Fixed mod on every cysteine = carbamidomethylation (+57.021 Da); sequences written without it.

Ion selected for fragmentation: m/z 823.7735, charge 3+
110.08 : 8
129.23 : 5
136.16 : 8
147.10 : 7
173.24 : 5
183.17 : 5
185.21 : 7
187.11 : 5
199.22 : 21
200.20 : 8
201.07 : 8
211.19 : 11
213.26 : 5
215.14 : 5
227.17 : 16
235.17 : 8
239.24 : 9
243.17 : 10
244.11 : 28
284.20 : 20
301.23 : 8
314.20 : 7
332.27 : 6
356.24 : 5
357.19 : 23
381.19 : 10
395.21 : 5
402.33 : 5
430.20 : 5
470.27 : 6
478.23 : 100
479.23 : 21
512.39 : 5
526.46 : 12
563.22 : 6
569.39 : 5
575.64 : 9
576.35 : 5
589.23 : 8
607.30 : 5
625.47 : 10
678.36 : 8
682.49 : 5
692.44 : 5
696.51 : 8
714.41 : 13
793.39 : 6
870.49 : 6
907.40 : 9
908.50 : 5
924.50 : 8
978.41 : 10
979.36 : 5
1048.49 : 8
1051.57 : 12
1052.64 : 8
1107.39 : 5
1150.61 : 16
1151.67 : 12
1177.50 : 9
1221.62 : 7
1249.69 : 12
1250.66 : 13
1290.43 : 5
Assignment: LISLLRPEEVVLEANDAEPPHQ (99%)
Elemental formula: C109H177N29O36
Theoretical neutral mass: 2468.2911 Da
Explained intensity: 55%
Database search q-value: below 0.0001
Order not fixed by the main ion series: L4-R6, P7-E9
Peak annotations: 147.10 is y(1), 284.20 is y(2), 381.19 is y(3), 478.23 is y(4), 607.30 is y(5), 678.36 is y(6), 793.39 is y(7), 907.40 is y(8), 978.41 is y(9), 1107.39 is y(10), 227.17 is b(2), 314.20 is b(3), 696.51 is b(6), 1051.57 is b(9), 526.46 is b(9)^2+, 1150.61 is b(10), 1249.69 is b(11), 625.47 is b(11)^2+, 589.23 is y(5)-H2O, 199.22 is a(2), 512.39 is a(5), 110.08 is Imm-H, 479.23 is y(4) isotope, 908.50 is y(8) isotope, 979.36 is y(9) isotope, 1052.64 is b(9) isotope, 1151.67 is b(10) isotope

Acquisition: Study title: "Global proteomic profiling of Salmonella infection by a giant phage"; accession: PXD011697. The sample is from Salmonella phage SPN3US. Conditions of this sample: material: cells; medium: M9CA medium with glucose. The enzyme used for digestion was trypsin. Acquired on Orbitrap Fusion Lumos. Fragment m/z values are accurate only to about 0.5.